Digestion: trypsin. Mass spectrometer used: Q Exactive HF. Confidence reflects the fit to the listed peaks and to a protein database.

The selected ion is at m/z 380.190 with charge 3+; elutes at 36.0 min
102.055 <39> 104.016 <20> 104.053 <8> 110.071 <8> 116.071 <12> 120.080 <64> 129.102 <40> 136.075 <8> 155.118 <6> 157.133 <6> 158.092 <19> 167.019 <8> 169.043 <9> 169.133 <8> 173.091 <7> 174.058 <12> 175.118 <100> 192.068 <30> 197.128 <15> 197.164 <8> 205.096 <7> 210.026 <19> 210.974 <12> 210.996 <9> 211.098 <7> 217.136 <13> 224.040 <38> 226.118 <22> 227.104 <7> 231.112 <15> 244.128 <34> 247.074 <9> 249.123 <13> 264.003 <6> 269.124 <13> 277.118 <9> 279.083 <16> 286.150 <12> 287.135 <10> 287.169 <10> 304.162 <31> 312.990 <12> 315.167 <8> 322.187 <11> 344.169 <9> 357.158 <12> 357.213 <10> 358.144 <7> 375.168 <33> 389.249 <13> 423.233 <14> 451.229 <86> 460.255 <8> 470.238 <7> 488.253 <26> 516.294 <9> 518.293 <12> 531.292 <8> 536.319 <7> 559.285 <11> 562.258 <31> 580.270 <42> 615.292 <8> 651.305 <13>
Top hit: KDMLAEFER (0.99)
Monoisotopic mass: 1137.5488 Da; Intensity explained: 58%; Bonds covered: 7 of 8; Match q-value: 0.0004; Order not shown by the fragments: K1-D2
Fragment annotation: 102.055 E immonium; 104.053 M immonium; 120.080 F immonium; 158.092 y1-NH3; 175.118 y1; 226.118 y3++; 227.104 b2-NH3; 244.128 b2; 247.074 int. DM; 249.123 int. EF-CO; 277.118 int. EF; 286.150 y2-H2O; 287.135 y2-NH3; 304.162 y2; 357.158 b3-H2O; 358.144 b3-NH3; 375.168 b3; 451.229 y3; 460.255 a4; 470.238 b4-H2O; 488.253 b4; 531.292 a5; 559.285 b5; 562.258 y4-H2O; 580.270 y4; 651.305 y5